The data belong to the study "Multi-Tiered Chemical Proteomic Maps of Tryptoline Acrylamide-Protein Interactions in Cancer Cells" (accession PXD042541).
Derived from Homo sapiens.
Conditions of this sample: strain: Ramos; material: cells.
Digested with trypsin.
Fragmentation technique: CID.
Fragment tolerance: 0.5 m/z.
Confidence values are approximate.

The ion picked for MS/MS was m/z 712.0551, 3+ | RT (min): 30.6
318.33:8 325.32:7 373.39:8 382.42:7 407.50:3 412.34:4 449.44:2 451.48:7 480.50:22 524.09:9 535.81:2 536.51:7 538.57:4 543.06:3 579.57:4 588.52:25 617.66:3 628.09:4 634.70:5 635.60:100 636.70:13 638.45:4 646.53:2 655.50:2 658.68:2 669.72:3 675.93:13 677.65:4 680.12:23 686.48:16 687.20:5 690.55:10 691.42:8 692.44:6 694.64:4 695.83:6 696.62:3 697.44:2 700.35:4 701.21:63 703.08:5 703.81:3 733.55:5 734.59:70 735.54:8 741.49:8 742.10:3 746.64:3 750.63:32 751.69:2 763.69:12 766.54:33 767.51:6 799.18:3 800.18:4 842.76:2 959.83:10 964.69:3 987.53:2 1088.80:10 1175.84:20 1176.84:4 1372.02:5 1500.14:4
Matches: {"(tmtpro)-GSSPTPPC(cam)SPVQPSK(tmtpro)": 0.99}
Modifications: a TMTpro tag on the N-terminus, carbamidomethylation on C8 and a TMTpro tag on K15
Calculated monoisotopic mass: 2133.1385 Da
Bond coverage: 9 of 14
From protein: Double-stranded RNA-binding protein Staufen homolog 2 (STAU2, Q9NUL3)
Species: Homo sapiens
Precursor neutral mass: 2133.143 Da
Order not fixed by the main ion series: G1-S2, P4-T5, P6-C8, P10-V11
Matched peaks:
m/z 451.48: y1
m/z 538.57: y2
m/z 635.60: y3
m/z 763.69: y4
m/z 382.42: y4++
m/z 959.83: y6
m/z 480.50: y6++
m/z 524.09: y7++
m/z 701.21: y10++
m/z 800.18: y12++
m/z 449.44: b2
m/z 536.51: b3
m/z 734.59: b5
m/z 1088.80: b8
m/z 1175.84: b9
m/z 588.52: b9++
m/z 1372.02: b11
m/z 686.48: b11++
m/z 750.63: b12++
m/z 799.18: b13++
m/z 842.76: b14++
m/z 617.66: y3-H2O
m/z 746.64: y4-NH3
m/z 579.57: b9-H2O++
m/z 628.09: b10-H2O++
m/z 677.65: b11-H2O++
m/z 636.70: y3 M+1
m/z 735.54: b5 M+1
m/z 1176.84: b9 M+1